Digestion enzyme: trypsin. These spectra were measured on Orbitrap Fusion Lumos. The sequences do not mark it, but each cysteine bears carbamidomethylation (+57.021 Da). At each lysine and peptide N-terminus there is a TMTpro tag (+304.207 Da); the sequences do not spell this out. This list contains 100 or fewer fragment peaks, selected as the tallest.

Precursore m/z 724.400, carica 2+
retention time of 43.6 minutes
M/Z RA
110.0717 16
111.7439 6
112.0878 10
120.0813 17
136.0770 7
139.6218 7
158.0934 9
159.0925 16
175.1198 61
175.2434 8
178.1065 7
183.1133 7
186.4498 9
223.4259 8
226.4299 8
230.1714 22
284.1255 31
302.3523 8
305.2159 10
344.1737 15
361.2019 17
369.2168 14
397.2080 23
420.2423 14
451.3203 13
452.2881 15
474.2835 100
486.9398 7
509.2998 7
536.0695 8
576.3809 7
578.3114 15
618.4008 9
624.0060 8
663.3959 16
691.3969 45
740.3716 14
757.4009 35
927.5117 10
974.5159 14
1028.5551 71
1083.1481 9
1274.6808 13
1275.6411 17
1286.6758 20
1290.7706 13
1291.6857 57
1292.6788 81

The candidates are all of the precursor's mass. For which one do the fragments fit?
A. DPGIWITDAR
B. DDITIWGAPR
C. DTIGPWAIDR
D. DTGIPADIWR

Candidate D.

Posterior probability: 0.99
Marked peaks: 175.1198 (y1+), 361.2019 (y2+), 474.2835 (y3+), 757.4009 (y6+), 927.5117 (y8+), 1028.5551 (y9+), 420.2423 (b1+), 578.3114 (b3+), 691.3969 (b4+), 974.5159 (b7+), 158.0934 (y1-NH3+), 344.1737 (y2-NH3+), 740.3716 (y6-NH3+), 284.1255 (PAD internal), 369.2168 (TGIP internal), 397.2080 (IPAD internal), 112.0878 (imm. R-NH3), 159.0925 (imm. W), 305.2159 (intact tag)